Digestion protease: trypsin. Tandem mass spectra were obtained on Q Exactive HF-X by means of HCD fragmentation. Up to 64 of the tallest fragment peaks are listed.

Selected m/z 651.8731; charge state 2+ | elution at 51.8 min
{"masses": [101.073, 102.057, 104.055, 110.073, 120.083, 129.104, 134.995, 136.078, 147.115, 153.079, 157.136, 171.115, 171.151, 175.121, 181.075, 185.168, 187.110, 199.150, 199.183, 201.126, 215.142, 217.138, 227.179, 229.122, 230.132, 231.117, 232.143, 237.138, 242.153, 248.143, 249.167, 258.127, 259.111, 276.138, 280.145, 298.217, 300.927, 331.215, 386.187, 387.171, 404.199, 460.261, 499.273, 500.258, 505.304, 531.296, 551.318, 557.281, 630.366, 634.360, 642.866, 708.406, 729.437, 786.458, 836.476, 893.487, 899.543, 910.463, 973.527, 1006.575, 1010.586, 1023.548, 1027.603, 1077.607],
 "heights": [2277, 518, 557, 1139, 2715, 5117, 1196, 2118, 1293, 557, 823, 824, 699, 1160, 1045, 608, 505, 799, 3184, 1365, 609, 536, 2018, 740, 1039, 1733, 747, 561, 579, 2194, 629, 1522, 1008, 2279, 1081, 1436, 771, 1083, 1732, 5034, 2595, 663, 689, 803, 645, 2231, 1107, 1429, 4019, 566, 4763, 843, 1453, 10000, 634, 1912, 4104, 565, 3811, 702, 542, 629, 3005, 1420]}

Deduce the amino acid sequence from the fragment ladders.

A neutral mass of 1301.732 Da follows from the precursor at m/z 651.8731 with charge 2+.

y ladder, read from the C-terminal end, beginning with water plus a proton (19.018):
y1 175.121: +156.103 = R
y2 232.143: +57.022 = G
y3 331.215: +99.072 = V
y4 460.261: +129.046 = E
y5 531.296: +71.035 = A
y6 630.366: +99.070 = V
y7 729.437: +99.071 = V
y8 786.458: +57.021 = G
y9 899.543: +113.085 = L/I
y10 1027.603: +128.060 = Q
Last y ion to MH+: 275.14 = a gap (could be F + Q, or K + M(+15.99), in either order)

The b ladder begins at 1.007 (a proton) and is read from the N-terminus:
b2 276.138: +275.131 = a gap (could be F + Q, or K + M(+15.99), in either order)
b3 404.199: +128.061 = Q

The steps fix [gap 275.131]QLGVVAEVGR, where a mass stands for residues that they leave open. I and L are not distinguished.

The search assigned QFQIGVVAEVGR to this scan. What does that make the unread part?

275.131 = QF (calculated 275.127)
The peptide's calculated mass is 1301.709 Da.

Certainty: 99%
Fragment ions: a_1 = 101.073; imm E = 102.057; imm F = 120.083; internal IG = 171.115; y_1 = 175.121; internal EV-CO = 201.126; internal EV = 229.122; y_2 = 232.143; internal QI = 242.153; a_2 = 248.143; b_2-H2O = 258.127; b_2-NH3 = 259.111; b_2 = 276.138; y_3 = 331.215; b_3-H2O = 386.187; b_3-NH3 = 387.171; b_3 = 404.199; y_4 = 460.261; b_4-H2O = 499.273; b_4-NH3 = 500.258; y_10-H2O++ = 505.304; y_5 = 531.296; b_5-NH3 = 557.281; y_6 = 630.366; p-H2O++ = 642.866; y_7 = 729.437; y_8 = 786.458; y_9 = 899.543; y_10-NH3 = 1010.586; y_10 = 1027.603